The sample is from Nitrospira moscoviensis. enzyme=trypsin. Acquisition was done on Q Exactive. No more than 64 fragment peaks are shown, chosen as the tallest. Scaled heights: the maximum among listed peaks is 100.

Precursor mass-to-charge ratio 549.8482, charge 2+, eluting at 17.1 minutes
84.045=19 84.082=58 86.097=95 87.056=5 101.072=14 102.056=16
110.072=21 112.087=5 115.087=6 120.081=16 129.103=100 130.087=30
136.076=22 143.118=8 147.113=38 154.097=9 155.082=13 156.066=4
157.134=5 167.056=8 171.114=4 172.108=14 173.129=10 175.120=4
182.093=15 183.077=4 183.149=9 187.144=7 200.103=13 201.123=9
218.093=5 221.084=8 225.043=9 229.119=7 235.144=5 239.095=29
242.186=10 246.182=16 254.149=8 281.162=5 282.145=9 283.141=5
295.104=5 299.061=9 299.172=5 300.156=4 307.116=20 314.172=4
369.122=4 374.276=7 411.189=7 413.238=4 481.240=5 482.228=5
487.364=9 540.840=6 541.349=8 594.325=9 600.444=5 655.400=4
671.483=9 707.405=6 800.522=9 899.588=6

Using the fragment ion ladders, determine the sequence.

In neutral form, the 2+ precursor at m/z 549.8482 has a mass of 1097.682 Da.

y ions, from the C-terminus, starting at water plus a proton (19.018):
y1 147.113: +128.095 = K
y2 246.182: +99.069 = V
y3 374.276: +128.094 = K
y4 487.364: +113.088 = L/I
y5 600.444: +113.080 = L/I
y6 671.483: +71.039 = A
y7 800.522: +129.039 = E
y8 899.588: +99.066 = V
Last y ion to MH+: 199.10 = a gap that could be A + Q

b ions, from the N-terminus, starting at a proton (1.007):
b2 200.103: +199.096 = a gap that could be A + Q
b3 299.172: +99.069 = V

These singly charged ions give only part of the sequence: <199.096>VEALLKVK. Leu and Ile weigh the same, so both are written L.

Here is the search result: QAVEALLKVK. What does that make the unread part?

The gap of 199.096 is QA, calculated 199.096.
The whole peptide comes to 1097.681 Da, against 1097.682 measured.

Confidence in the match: secure
Fragment assignments:
84.05: E-H2O immonium
84.08: K-NH3 immonium
86.10: L/I immonium
101.07: a1
102.06: E immonium
129.10: y1-H2O
130.09: y1-NH3
143.12: AV-CO internal
147.11: y1
171.11: AV internal
172.11: a2
182.09: b2-H2O
183.08: b2-NH3
200.10: b2
201.12: VE-CO internal
229.12: VE internal
242.19: LK internal
246.18: y2
281.16: b3-H2O
282.15: b3-NH3
299.17: b3
300.16: AVE internal
314.17: EAL internal
374.28: y3
411.19: b4-NH3
413.24: VEAL internal
481.24: b5-H2O
482.23: b5-NH3
487.36: y4
540.84: precursor-H2O++
594.33: b6-H2O
600.44: y5
671.48: y6
707.41: b7-H2O
800.52: y7
899.59: y8